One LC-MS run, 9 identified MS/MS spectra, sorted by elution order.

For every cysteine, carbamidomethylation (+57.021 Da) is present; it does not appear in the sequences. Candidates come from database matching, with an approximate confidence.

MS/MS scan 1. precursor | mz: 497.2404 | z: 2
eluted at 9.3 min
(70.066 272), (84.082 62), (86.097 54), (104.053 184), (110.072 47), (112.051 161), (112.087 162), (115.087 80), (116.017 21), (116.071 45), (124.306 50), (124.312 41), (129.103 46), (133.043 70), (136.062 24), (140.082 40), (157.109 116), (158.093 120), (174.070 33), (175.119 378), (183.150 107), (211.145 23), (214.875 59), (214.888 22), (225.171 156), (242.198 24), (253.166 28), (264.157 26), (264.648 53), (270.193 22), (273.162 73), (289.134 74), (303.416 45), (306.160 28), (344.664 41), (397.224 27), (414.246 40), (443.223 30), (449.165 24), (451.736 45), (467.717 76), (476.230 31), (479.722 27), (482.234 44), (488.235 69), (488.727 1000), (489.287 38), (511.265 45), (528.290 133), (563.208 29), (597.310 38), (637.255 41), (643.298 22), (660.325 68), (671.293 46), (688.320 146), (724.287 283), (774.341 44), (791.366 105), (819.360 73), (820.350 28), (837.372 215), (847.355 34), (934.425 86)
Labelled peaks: Imm-L/I (86.097), Imm-M (104.053), Imm-R-NH3 (112.087), Imm-C(cam) (133.043), y1-H2O (157.109), y1-NH3 (158.093), y1 (175.119), a2 (242.198), b2-NH3 (253.166), b5²⁺ (264.648), b2 (270.193), y2-NH3 (289.134), y2 (306.160), b6²⁺ (344.664), b4-NH3 (397.224), b4 (414.246), y3-NH3 (449.165), prec-H2O²⁺ (488.235), prec-NH3²⁺ (488.727), b5-NH3 (511.265), b5 (528.290), y4-NH3 (563.208), y5 (637.255), a6 (660.325), b6-NH3 (671.293), b6 (688.320), y6 (724.287), a7 (791.366), b7 (819.360), y7-NH3 (820.350), y7 (837.372)
Assignment: RISGNCMR [firm, 99%]

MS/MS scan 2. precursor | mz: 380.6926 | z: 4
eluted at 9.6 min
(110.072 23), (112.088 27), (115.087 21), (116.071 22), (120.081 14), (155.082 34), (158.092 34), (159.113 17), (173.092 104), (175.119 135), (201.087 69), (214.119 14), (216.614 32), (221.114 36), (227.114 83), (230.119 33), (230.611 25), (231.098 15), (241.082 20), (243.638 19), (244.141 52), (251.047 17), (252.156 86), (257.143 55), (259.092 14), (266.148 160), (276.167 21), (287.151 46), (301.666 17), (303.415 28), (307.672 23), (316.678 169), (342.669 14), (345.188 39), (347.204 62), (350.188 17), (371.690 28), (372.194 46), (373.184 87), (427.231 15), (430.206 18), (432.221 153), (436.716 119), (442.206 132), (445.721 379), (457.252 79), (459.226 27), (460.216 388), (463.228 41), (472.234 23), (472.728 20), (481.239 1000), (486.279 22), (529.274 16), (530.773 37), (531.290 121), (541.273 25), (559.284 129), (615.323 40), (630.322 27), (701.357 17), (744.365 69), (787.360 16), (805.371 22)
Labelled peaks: Imm-R-NH3 (112.088), internal AT-H2O (155.082), y1-NH3 (158.092), internal AT (173.092), y1 (175.119), internal AE (201.087), b2-NH3 (227.114), b4²⁺ (230.611), internal EE-CO (231.098), internal EE-H2O (241.082), b2 (244.141), y4²⁺ (252.156), internal EE (259.092), y2 (276.167), y5-H2O²⁺ (307.672), y5²⁺ (316.678), a3 (345.188), y3 (347.204), y6-H2O²⁺ (372.194), b3 (373.184), a4 (432.221), y7-H2O²⁺ (436.716), b4-H2O (442.206), y7²⁺ (445.721), b4 (460.216), y8-H2O²⁺ (472.234), y8-NH3²⁺ (472.728), y8²⁺ (481.239), y4-NH3 (486.279), y9²⁺ (530.773), a5 (531.290), b5-H2O (541.273), b5 (559.284), y5-NH3 (615.323), b6 (630.322), y6-NH3 (744.365)
Assignment: SRESVAEEERATR [firm, 99%]

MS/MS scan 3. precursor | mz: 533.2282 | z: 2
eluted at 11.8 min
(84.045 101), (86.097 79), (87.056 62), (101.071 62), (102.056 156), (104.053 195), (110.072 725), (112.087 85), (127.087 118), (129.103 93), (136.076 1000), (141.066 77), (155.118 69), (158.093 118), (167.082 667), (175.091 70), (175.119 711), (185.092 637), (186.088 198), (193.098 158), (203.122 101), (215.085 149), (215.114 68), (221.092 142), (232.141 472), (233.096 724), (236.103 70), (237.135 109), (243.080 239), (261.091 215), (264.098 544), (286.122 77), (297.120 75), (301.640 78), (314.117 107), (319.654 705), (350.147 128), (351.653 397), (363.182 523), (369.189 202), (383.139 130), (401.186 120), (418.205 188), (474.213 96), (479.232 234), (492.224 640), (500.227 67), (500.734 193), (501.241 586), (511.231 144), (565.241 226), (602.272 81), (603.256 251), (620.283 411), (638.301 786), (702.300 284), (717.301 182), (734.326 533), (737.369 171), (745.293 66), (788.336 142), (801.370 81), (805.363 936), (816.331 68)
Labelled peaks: Imm-E-H2O (84.045), Imm-N (87.056), Imm-Q (101.071), a1 (102.056), Imm-M (104.053), Imm-R-NH3 (112.087), y1-NH3 (158.093), y1 (175.119), internal AN (186.088), y2-NH3 (215.114), y2 (232.141), a2 (233.096), b2-H2O (243.080), b2 (261.091), y5-H2O²⁺ (301.640), b3-H2O (314.117), y3 (363.182), y4-H2O (474.213), y4 (492.224), y5-H2O (602.272), y5-NH3 (603.256), y5 (620.283), y6-NH3 (717.301), y6 (734.326), y7-NH3 (788.336), y7 (805.363)
Assignment: EMANQEMGR [firm, 99%]

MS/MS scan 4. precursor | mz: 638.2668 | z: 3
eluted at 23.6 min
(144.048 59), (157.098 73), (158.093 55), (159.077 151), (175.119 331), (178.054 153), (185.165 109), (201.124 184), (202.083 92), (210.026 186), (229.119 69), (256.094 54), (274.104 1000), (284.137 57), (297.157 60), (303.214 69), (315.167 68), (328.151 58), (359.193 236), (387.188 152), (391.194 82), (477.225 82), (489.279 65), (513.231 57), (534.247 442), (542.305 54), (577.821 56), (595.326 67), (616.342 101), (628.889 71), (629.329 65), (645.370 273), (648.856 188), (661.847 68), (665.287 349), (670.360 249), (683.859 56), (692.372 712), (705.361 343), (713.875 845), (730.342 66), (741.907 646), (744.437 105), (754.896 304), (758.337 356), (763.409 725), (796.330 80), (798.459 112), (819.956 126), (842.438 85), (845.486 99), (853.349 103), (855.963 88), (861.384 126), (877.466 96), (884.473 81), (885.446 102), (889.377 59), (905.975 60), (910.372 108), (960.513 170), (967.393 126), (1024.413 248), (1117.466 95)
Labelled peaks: y1-NH3 (158.093), y1 (175.119), y5 (477.225), y6 (534.247), y7 (665.287), a9 (730.342), b9 (758.337), y8 (796.330), y9 (853.349), a10 (861.384), b10 (889.377), y10 (910.372), y11 (967.393), y12 (1024.413), b14 (1117.466)
Assignment: QRGGGMGGGMGGGGMMGGMGGR [good, 90%]

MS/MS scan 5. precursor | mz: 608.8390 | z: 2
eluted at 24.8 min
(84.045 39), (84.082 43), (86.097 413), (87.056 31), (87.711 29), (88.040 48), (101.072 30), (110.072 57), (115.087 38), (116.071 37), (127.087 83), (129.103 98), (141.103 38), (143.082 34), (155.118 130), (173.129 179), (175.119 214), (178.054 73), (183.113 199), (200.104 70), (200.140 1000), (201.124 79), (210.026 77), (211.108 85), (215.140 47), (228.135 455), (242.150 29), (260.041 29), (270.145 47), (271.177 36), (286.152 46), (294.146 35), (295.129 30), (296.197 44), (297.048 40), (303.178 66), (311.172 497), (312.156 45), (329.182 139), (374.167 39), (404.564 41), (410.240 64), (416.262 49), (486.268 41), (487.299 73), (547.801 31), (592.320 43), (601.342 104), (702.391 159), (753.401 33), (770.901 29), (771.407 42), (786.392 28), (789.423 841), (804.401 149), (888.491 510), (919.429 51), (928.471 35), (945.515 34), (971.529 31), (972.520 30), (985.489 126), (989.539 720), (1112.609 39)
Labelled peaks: Imm-Q-NH3 (84.045), Imm-L/I (86.097), a1 (87.056), Imm-Q (101.072), internal TV-CO (173.129), y1 (175.119), internal TV-H2O (183.113), a2 (200.140), internal TV (201.124), b2-NH3 (211.108), internal LT (215.140), b2 (228.135), internal LQ (242.150), y2-NH3 (286.152), y2 (303.178), b3-H2O (311.172), b3-NH3 (312.156), b3 (329.182), internal STNA (374.167), b4-H2O (410.240), y3 (416.262), y9-H2O²⁺ (486.268), y4 (487.299), y5 (601.342), y6 (702.391), y7-H2O (771.407), y7 (789.423), y8 (888.491), y9-H2O (971.529), y9-NH3 (972.520), y9 (989.539)
Assignment: NLTVSTNALQR [firm, 99%]
Probably co-isolated: AAGVDPDGAAAFR, charge 2, m/z 609.30; its peaks: b2 (143.082), b3 (200.104), y6 (592.320), y8 (804.401), y9 (919.429)

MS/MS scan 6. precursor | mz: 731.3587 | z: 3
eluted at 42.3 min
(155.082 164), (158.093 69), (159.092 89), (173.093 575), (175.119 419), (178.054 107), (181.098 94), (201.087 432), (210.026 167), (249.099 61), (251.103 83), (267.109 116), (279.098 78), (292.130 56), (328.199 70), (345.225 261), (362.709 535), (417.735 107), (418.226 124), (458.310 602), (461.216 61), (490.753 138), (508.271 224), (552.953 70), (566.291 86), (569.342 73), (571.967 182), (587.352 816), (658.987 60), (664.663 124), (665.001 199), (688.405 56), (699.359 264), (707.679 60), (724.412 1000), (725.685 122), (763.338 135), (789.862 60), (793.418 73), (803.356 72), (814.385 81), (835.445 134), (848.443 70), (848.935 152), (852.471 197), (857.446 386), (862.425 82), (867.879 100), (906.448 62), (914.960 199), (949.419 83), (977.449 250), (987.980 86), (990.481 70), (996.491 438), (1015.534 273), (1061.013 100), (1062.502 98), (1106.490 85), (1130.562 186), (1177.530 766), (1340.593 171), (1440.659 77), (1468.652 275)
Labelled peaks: y1-NH3 (158.093), Imm-W (159.092), a2 (173.093), y1 (175.119), b2 (201.087), internal HE-H2O (249.099), internal YD-CO (251.103), internal HE (267.109), internal YD (279.098), internal YQ (292.130), y3-NH3 (328.199), y3 (345.225), y6²⁺ (362.709), y7-H2O²⁺ (417.735), y7-NH3²⁺ (418.226), y4 (458.310), y8²⁺ (508.271), y5-H2O (569.342), y5 (587.352), y15³⁺ (664.663), y15³⁺ M+1 (665.001), y16³⁺ (707.679), y6 (724.412), prec-NH3³⁺ (725.685), b6 (763.338), y12²⁺ (793.418), b12²⁺ (803.356), y7-NH3 (835.445), y13-H2O²⁺ (848.443), y13-NH3²⁺ (848.935), y7 (852.471), y13²⁺ (857.446), b13²⁺ (867.879), y14-NH3²⁺ (906.448), y14²⁺ (914.960), b7 (949.419), y15-NH3²⁺ (987.980), y15²⁺ (996.491), y8 (1015.534), y16²⁺ (1061.013), b8 (1062.502), y9 (1130.562), b9 (1177.530), b10 (1340.593), a11 (1440.659), b11 (1468.652)
Assignment: AEYDQRWLDYQHEIGLR [firm, 99%]

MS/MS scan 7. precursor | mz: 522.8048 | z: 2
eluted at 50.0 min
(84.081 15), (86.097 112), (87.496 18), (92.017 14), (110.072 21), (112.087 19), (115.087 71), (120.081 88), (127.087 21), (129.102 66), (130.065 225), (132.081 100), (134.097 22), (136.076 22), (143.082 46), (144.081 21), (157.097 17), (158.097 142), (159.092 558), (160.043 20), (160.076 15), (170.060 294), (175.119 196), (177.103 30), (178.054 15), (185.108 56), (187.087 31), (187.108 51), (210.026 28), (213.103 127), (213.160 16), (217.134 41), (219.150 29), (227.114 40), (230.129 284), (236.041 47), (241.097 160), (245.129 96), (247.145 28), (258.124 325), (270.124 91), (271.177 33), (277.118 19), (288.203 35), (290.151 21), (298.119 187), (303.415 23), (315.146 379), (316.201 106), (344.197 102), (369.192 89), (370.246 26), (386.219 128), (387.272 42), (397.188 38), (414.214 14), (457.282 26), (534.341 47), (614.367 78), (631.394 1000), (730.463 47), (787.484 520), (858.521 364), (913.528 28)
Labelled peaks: Imm-L/I (86.097), Imm-R-NH3 (112.087), Imm-F (120.081), internal GV-CO (129.102), internal GV (157.097), Imm-W (159.092), y1 (175.119), internal VL (213.160), internal PF-CO (217.134), internal FV-CO (219.150), a2 (230.129), internal PF (245.129), internal FV (247.145), b2 (258.124), y2-NH3 (271.177), y2 (288.203), b3 (315.146), y5²⁺ (316.201), internal VPF (344.197), y3-NH3 (370.246), a4 (386.219), y3 (387.272), b4 (414.214), internal PFVL (457.282), y4 (534.341), y5-NH3 (614.367), y5 (631.394), y6 (730.463), y7 (787.484), y8 (858.521)
Assignment: WAGVPFVLR [firm, 99%]

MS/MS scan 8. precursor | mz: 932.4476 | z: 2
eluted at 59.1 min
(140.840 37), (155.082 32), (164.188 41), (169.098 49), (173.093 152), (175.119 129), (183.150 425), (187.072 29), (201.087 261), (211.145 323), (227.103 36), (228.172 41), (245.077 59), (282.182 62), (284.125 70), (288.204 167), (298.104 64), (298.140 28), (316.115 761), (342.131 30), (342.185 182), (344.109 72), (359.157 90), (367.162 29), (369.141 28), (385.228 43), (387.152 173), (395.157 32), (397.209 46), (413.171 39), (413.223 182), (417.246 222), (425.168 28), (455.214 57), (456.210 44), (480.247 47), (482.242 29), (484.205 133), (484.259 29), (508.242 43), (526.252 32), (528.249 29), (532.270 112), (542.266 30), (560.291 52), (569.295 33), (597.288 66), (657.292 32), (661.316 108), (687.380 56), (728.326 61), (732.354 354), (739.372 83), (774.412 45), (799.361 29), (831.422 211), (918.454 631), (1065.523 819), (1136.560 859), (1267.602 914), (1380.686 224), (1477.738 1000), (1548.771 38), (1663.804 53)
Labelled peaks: internal AP (169.098), a2 (173.093), y1 (175.119), internal PI-CO (183.150), internal DA (187.072), b2 (201.087), internal PI (211.145), internal ED (245.077), internal API (282.182), internal DAP (284.125), y2 (288.204), b3-H2O (298.104), b3 (316.115), internal PIM (342.185), a4 (359.157), b4-H2O (369.141), b4 (387.152), internal DAPI (397.209), internal APIM (413.223), y3 (417.246), a5 (456.210), b5 (484.205), y4 (532.270), internal PIMAF (560.291), a6 (569.295), b6 (597.288), y5 (661.316), b7 (728.326), y6 (732.354), y13²⁺ (739.372), b8 (799.361), y7 (831.422), y8 (918.454), y9 (1065.523), y10 (1136.560), y11 (1267.602), y12 (1380.686), y13 (1477.738), y14 (1548.771), y15 (1663.804)
Assignment: AEDAPIMAFSVAEDELR [firm, 99%]

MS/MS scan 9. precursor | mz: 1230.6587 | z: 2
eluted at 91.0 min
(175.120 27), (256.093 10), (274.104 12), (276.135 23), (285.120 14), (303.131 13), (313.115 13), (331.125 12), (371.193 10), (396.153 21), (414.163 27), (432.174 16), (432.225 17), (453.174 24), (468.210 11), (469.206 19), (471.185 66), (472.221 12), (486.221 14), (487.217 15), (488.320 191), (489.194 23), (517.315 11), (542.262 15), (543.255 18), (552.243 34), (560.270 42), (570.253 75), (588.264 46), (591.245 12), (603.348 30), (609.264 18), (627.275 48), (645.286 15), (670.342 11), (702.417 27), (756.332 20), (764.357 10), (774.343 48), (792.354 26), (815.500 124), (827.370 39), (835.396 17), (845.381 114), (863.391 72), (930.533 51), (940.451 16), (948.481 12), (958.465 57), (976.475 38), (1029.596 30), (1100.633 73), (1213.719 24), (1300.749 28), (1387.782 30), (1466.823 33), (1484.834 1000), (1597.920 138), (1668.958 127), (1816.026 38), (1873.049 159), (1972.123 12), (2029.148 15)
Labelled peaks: y1 (175.120), internal GSE-H2O (256.093), internal GSE (274.104), internal GFA (276.135), b4-H2O (285.120), b4 (303.131), internal GGSE (331.125), b5-H2O (414.163), b5 (432.174), b6-H2O (471.185), y4 (488.320), b6 (489.194), a7 (560.270), b7-H2O (570.253), b7 (588.264), y5 (603.348), b8-H2O (627.275), b8 (645.286), y6 (702.417), a9 (764.357), b9-H2O (774.343), b9 (792.354), y7 (815.500), a10 (835.396), b10-H2O (845.381), b10 (863.391), y8 (930.533), a11 (948.481), b11-H2O (958.465), b11 (976.475), y9 (1029.596), y10 (1100.633), y11 (1213.719), y12 (1300.749), y13 (1387.782), y14-H2O (1466.823), y14 (1484.834), y15 (1597.920), y16 (1668.958), y17 (1816.026), y18 (1873.049), y19 (1972.123), y20 (2029.148)
Assignment: TGGSEGVGFAIPSSIAVDIVDSLLR [firm, 99%]

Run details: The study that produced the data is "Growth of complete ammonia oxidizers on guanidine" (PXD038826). Organism: Candidatus Nitrospira inopinata. Enzyme used for proteolysis: trypsin. Fragmentation was carried out by HCD, with Q Exactive HF as the instrument.